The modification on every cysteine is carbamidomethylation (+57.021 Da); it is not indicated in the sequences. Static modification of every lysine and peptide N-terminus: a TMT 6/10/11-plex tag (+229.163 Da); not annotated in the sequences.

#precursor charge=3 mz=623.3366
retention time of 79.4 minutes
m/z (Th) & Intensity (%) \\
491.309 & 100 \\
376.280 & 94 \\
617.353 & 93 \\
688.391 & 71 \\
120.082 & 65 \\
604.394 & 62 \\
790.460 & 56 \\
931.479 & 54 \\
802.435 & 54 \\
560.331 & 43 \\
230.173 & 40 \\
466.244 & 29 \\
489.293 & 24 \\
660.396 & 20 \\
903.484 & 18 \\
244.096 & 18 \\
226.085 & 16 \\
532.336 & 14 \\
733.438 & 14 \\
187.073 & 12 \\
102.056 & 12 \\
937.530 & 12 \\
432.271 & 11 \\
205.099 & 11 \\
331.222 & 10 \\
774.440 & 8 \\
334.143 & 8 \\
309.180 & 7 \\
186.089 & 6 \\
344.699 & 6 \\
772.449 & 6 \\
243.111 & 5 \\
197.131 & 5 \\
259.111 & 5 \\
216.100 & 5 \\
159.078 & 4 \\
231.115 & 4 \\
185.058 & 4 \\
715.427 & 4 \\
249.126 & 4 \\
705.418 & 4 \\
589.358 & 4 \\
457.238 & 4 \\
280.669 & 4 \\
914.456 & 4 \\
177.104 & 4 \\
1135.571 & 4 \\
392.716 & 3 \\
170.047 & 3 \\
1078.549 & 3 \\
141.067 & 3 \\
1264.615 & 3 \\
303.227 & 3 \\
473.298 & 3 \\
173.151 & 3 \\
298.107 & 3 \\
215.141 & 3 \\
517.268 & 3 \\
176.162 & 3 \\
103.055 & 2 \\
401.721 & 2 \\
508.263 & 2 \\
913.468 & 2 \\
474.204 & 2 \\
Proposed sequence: TTGAGANEFGELDK 99%
Modified residues: only the fixed ones | Monoisotopic mass: 1866.9729 Da | Share of listed intensity explained: 90% | Bond coverage: 13 of 13 | Protein: Leucine--tRNA ligase (leuS, B8FUR3) | Species: Desulfitobacterium hafniense | Residues the ladder does not order: none
Peak identities: 376.280 (y(1)); 491.309 (y(2)); 604.394 (y(3)); 733.438 (y(4)); 790.460 (y(5)); 937.530 (y(6)); 331.222 (b(1)); 432.271 (b(2)); 489.293 (b(3)); 560.331 (b(4)); 617.353 (b(5)); 688.391 (b(6)); 802.435 (b(7)); 931.479 (b(8)); 1078.549 (b(9)); 1135.571 (b(10)); 1264.615 (b(11)); 473.298 (y(2)-H2O); 715.427 (y(4)-H2O); 772.449 (y(5)-H2O); 913.468 (b(8)-H2O); 914.456 (b(8)-NH3); 303.227 (a(1)); 532.336 (a(4)); 589.358 (a(5)); 660.396 (a(6)); 774.440 (a(7)); 903.484 (a(8)); 141.067 (int TG-H2O); 159.078 (int TG); 177.104 (int FG-CO); 186.089 (int AN); 187.073 (int GE); 205.099 (int FG); 216.100 (int NE-CO); 226.085 (int NE-H2O); 243.111 (int GAN); 244.096 (int NE); 334.143 (int EFG); 102.056 (E immonium); 120.082 (F immonium); 230.173 (intact tag)

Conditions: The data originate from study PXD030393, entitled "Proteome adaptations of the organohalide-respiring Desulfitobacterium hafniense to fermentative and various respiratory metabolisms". The sample was taken from Desulfitobacterium hafniense DCB-2. Sample details: strain: DCB-2; material: cells; extract: OFF-Gel peptide fraction; fraction: 01. The digesting enzyme was trypsin. Mass spectrometer: Orbitrap Fusion Lumos. Fragmentation method: HCD.